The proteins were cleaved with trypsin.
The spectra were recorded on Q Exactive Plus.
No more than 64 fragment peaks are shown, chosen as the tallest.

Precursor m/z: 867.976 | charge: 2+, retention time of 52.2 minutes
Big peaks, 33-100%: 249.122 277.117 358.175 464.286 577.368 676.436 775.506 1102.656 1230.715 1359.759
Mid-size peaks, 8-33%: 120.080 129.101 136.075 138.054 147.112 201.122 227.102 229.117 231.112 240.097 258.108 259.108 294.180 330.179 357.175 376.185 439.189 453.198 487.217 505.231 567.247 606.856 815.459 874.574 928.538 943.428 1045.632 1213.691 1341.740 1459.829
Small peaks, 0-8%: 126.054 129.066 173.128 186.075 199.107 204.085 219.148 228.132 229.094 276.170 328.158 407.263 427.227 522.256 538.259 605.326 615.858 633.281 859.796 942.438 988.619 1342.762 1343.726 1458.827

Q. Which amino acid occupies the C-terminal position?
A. That is lysine (K).

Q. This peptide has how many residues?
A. Its length is 16 residues.

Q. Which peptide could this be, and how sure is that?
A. EFVEQGGNVVVLGLFK [99%]

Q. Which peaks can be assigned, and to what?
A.
120.080 immonium F
129.101 y1-H2O+
147.112 y1+
201.122 internal VE-CO
229.094 internal GGN
229.117 internal VE
240.097 internal EQ-H2O
249.122 a2+
258.108 internal EQ
259.108 b2-H2O+
276.170 y2-H2O+
277.117 b2+
294.180 y2+
328.158 internal GGNV
357.175 internal VEQ
358.175 b3-H2O+
376.185 b3+
407.263 y3+
464.286 y4+
487.217 b4-H2O+
505.231 b4+
577.368 y5+
615.858 y12++
633.281 b5+
676.436 y6+
775.506 y7+
874.574 y8+
942.438 b9-H2O+
988.619 y9+
1045.632 y10+
1102.656 y11+
1213.691 y12-NH3+
1230.715 y12+
1341.740 y13-H2O+
1359.759 y13+
1458.827 y14+